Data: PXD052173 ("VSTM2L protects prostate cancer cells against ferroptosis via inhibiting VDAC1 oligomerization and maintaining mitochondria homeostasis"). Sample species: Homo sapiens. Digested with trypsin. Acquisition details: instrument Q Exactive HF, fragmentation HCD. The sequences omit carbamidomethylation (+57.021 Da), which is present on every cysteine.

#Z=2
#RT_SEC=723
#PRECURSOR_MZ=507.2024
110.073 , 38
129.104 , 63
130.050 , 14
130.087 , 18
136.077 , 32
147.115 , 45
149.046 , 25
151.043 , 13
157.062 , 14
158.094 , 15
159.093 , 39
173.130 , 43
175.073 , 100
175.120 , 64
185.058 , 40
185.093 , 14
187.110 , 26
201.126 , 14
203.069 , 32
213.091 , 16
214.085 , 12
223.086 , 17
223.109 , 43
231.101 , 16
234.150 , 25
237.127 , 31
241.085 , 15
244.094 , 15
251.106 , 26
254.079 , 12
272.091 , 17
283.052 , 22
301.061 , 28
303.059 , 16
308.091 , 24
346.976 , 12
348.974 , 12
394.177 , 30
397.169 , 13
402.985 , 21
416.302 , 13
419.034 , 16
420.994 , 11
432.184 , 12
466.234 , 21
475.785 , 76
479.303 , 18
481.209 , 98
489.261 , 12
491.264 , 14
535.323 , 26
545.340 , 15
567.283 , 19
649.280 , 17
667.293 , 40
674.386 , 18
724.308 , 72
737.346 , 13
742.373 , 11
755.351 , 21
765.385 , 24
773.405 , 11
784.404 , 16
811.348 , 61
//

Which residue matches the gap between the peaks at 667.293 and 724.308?
Delta = 57.015; match: glycine (G) (residue mass 57.021).

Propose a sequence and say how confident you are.
DSSGWSCSK
Confidence: 99%

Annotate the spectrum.
129.104 y1-H2O; 130.087 y1-NH3; 147.115 y1; 159.093 immonium W; 175.073 a2; 185.058 b2-H2O; 203.069 b2; 234.150 y2; 272.091 b3-H2O; 394.177 y3; 397.169 y7-H2O 2+; 481.209 y4; 649.280 y5-H2O; 667.293 y5; 724.308 y6; 811.348 y7

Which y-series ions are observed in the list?
y1, y2, y3, y4, y5, y6 and y7.